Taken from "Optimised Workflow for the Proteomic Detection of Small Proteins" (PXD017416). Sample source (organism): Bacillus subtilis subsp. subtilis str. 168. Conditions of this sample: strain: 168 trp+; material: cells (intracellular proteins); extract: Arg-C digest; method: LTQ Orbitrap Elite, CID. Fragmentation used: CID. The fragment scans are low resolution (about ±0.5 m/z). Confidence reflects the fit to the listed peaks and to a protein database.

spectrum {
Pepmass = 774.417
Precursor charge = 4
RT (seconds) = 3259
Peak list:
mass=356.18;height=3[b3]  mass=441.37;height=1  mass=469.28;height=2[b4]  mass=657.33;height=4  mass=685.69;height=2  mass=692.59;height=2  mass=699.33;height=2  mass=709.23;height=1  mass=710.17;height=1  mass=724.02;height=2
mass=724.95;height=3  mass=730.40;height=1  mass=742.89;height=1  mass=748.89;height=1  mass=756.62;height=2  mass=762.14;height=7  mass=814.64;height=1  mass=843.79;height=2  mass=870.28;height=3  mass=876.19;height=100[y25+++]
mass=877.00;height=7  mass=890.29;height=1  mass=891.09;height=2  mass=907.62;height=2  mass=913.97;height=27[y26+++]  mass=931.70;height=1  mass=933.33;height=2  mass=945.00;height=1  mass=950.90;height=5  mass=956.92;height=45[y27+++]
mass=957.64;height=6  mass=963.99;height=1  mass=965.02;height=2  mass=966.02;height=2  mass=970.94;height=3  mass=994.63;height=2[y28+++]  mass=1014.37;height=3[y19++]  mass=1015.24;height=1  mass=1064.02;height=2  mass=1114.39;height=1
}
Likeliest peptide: LLEIPSDVTVTLN(deam)DNNTVAVKGPKGELTR (40%); else LLEIPSDVTVTLNDNN(deam)TVAVKGPKGELTR (20%); else LLEIPSDVTVTLNDN(deam)NTVAVKGPKGELTR (20%); else other (20%)
Protein: Large ribosomal subunit protein uL6 (rplF, P46898) | Measured neutral mass: 3093.639 Da